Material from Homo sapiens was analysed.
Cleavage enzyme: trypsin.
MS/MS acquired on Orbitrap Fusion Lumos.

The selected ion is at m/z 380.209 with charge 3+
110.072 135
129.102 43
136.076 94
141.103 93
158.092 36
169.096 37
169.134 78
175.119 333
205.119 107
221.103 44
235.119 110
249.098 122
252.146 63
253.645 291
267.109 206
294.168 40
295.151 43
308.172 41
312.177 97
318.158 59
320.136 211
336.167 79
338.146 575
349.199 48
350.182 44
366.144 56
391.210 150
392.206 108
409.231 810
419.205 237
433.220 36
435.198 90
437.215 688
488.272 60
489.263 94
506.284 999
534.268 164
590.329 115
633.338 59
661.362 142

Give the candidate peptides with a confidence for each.
EHAVPVPPHR
Posterior probability: 0.99

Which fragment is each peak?
110.072,immonium H
158.092,y(1)-NH3
175.119,y(1)
205.119,y(3)^2+
235.119,int PH
249.098,b(2)-H2O
253.645,y(4)^2+
267.109,b(2)
294.168,y(2)-H2O
295.151,y(2)-NH3
308.172,int HAV
312.177,y(2)
320.136,b(3)-H2O
338.146,b(3)
392.206,y(3)-NH3
409.231,y(3)
419.205,b(4)-H2O
437.215,b(4)
488.272,y(4)-H2O
506.284,y(4)
534.268,b(5)
633.338,b(6)

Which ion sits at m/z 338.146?
The ion at m/z 338.146 is b(3), corresponding to the first 3 residues (EHA), charge 1+.

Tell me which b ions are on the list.
b2, b3, b4, b5 and b6.